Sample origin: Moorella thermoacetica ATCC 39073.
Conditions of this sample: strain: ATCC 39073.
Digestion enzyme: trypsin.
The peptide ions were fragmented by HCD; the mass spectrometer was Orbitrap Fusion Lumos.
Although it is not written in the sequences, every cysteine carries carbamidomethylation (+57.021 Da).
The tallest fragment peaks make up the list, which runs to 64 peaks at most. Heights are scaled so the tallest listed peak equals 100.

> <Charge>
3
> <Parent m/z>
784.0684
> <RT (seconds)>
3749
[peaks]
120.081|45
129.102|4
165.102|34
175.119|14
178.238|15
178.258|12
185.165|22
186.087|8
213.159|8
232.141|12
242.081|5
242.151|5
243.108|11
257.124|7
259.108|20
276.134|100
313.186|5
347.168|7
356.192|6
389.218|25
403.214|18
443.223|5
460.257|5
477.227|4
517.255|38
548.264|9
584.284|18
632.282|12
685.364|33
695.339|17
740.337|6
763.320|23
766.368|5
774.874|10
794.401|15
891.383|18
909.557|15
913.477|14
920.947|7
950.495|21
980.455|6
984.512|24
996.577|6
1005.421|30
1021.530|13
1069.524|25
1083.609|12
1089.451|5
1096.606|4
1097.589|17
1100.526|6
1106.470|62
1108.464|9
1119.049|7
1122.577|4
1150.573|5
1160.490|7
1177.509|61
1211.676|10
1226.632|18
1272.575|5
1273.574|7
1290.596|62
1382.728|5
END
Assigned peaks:
| m/z | ion |
|---|---|
| 477.227 | y(4) |
| 548.264 | y(5) +A |
| 695.339 | y(6) +F |
| 794.401 | y(7) +V |
| 950.495 | y(9) +GV |
| 1021.530 | y(10) +A |
| 1122.577 | y(11) +T |
| 1069.524 | y(20)^2 |
| 1119.049 | y(21)^2 +V |
| 213.159 | b(2) +IV |
| 129.102 | y(1)-H2O |
| 185.165 | a(2) |
| 120.081 | immonium F |
Call: IVDTTLRDGEQTAGVVFANSEK
Probability correct: 90%
Calculated monoisotopic mass: 2349.1812 Da
Bonds covered: 9 of 21
Measured neutral mass: 2349.183 Da
Stretches of unproven order: D3-Q11, G14-V15, N19-K22
Likely also present: FQLATNQMDNPMR (2+, m/z 783.36): y(1) 175.119, b(2) 276.134, b(3) 389.218, y(3) 403.214, b(4) 460.257, y(4) 517.255, y(5) 632.282, y(6) 763.320, y(7) 891.383, y(8) 1005.421, y(9) 1106.470, y(10) 1177.509, y(11) 1290.596